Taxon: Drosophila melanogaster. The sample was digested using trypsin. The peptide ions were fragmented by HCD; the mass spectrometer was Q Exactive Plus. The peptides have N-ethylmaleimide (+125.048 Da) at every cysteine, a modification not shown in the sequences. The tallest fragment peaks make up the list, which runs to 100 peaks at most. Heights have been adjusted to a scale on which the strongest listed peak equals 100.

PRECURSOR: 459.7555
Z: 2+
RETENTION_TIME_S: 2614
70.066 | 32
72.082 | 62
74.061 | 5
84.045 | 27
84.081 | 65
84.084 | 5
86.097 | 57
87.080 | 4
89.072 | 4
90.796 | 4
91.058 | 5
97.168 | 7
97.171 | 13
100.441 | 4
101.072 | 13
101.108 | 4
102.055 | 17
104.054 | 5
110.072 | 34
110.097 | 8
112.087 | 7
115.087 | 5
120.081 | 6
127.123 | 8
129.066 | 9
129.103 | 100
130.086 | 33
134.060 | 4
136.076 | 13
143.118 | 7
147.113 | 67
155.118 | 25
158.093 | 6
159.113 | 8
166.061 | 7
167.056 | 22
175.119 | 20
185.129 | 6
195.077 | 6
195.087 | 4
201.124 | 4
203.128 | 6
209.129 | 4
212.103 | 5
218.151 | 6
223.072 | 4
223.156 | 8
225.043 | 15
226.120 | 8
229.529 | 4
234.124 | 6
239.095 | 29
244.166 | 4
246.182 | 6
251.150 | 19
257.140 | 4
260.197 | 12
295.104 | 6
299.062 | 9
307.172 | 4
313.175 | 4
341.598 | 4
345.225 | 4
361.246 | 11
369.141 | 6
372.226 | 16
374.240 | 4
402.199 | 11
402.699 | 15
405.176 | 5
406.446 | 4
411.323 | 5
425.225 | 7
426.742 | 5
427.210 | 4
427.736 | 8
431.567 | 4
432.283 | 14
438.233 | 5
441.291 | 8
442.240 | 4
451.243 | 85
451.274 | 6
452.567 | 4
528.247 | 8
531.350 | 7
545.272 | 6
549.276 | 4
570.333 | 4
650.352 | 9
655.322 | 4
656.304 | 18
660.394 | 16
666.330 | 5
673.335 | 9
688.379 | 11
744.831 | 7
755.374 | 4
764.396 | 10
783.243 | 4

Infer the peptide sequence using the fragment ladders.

Precursor m/z 459.7555, charge 2+, neutral mass 917.496 Da.

Stepping through the y ions from the C-terminus, beginning from water plus a proton (19.018):
y1 147.113: +128.095 = K
y2 246.182: +99.069 = V
y3 374.240: +128.058 = Q
y5 650.352: +276.112 = perhaps E + F (order unknown)
y6 764.396: +114.044 = N
From the last y ion up to MH+: 154.11 = K with the terminal +26.02

The b ladder begins at 1.007 (a proton) and is read from the N-terminus:
b1 155.118: +154.111 = K with the terminal +26.02
b? 545.272: +390.154 = a gap, not read here
b? 673.335: +128.063 = Q
Subtracting water and the last b ion from MH+: 227.16 = perhaps A + R, or K + V (order unknown)

That gives (+26.02)-KN{276.112}QVK; these steps do not settle the rest.

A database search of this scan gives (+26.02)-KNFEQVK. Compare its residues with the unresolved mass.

FE weighs 276.111, for the gap of 276.112.
Whole peptide: calculated 917.497 Da, measured 917.496.

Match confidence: fairly high, 90%
Fragment annotation:
m/z 129.103: y1-H2O
m/z 451.243: parent-NH3++
m/z 147.113: y1
m/z 84.081: Imm-K-NH3
m/z 72.082: Imm-V
m/z 130.086: y1-NH3
m/z 84.045: Imm-E-H2O
m/z 155.118: b1
m/z 251.150: b2-H2O
m/z 656.304: b5-NH3
m/z 102.055: Imm-E
m/z 101.072: Imm-Q
m/z 764.396: y6
m/z 673.335: b5
m/z 650.352: y5
m/z 127.123: a1
m/z 528.247: b4-NH3
m/z 246.182: y2
m/z 120.081: Imm-F
m/z 545.272: b4
m/z 405.176: internal-FEQ
m/z 755.374: b6-NH3
m/z 374.240: y3
m/z 655.322: b5-H2O
m/z 101.108: Imm-K